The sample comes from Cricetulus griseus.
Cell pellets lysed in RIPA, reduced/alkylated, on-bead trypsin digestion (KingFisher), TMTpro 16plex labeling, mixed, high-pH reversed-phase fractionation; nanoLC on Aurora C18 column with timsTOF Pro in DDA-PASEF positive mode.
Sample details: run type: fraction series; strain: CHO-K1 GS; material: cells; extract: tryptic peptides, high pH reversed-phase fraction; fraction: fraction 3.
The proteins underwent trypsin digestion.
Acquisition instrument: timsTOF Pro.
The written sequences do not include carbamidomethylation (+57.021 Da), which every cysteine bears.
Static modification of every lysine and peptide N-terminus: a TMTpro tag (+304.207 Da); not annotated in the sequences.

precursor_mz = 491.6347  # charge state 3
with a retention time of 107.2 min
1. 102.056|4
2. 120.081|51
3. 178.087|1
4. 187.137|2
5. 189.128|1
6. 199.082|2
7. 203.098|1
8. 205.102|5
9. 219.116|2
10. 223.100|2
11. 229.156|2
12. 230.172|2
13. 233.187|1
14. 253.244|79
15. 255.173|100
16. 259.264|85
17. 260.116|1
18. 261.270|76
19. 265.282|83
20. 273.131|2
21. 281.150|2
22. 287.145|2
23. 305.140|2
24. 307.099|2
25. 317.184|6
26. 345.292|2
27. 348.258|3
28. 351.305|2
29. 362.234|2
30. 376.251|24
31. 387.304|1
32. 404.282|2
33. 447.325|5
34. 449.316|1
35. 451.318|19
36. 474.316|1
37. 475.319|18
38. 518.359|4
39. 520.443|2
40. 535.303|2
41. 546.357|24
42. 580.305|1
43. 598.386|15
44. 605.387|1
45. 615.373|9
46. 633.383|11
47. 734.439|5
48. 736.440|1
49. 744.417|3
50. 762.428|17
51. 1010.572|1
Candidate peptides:
- AVASEIFK [0.99]
PTMs: only the fixed ones
Elemental formula: C56[13C]14H115N11[15N]4O18
Precursor mass error: -4.9 ppm
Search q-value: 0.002
Protein's organism: Cricetulus griseus
Measured neutral mass: 1471.882 Da
Annotated peaks:
120.08: immonium F
546.36: b3
376.25: b1
451.32: y1
475.32: b2
762.43: b5
598.39: y2
633.38: b4
615.37: b4-H2O
734.44: a5
447.33: a2
518.36: a3
102.06: immonium E
744.42: b5-H2O
348.26: a1